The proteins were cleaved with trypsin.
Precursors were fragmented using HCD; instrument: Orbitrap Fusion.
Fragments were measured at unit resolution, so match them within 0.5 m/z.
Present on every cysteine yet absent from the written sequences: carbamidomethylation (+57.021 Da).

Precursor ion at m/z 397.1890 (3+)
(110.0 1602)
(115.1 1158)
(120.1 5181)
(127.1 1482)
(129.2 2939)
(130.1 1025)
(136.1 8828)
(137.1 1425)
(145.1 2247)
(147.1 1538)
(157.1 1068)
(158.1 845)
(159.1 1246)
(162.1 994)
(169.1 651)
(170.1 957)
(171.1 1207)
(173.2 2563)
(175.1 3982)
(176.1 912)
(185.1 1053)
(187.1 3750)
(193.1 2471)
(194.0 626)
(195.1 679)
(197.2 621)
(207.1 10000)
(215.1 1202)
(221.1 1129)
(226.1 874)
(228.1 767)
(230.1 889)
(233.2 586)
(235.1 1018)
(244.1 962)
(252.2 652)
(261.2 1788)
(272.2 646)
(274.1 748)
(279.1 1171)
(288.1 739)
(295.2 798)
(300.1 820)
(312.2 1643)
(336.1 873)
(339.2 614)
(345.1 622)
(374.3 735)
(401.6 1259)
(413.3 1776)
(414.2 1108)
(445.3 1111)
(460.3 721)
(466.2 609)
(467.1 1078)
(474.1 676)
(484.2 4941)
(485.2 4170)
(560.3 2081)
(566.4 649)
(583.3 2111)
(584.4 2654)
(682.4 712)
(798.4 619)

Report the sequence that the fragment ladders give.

Precursor at m/z 397.1890 and 3+, hence neutral mass 1188.545 Da.

The y series goes from the C-terminus, and its starting value is water plus a proton (19.018):
y1 175.1: +156.1 = R
y2 312.2: +137.1 = H
y3 413.3: +101.1 = T
y4 484.2: +70.9 = A
y5 583.3: +99.1 = V
y6 682.4: +99.1 = V
Whole peptide (MH+) minus the last y ion: 507.2 = a gap of unknown composition

The b series goes from the N-terminus, and its starting value is a proton (1.007):
b2 173.2: +172.2 = maybe A + T, or D + G; order not shown
b3 230.1: +56.9 = G

Across the two ladders, b 230.1 to the complement of y 682.4: 278.1 = maybe D + Y, or F + M, or M + M(+15.99); order not shown

These singly charged ions give only part of the sequence: {172.2}G{278.1}VVATHR.

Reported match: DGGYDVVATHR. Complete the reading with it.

172.2: DG, 172.048 by calculation
278.1: YD, 278.090 by calculation
Calculated mass 1188.552 Da; observed 1188.545 Da.

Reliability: 99%
Interpreted peaks: imm. H at 110.0, imm. Y at 136.1, a2 at 145.1, b2 at 173.2, y1 at 175.1, y3++ at 207.1, b3 at 230.1, y2 at 312.2, y3 at 413.3, y4-H2O at 466.2, y4 at 484.2, y5-NH3 at 566.4, y5 at 583.3, y6 at 682.4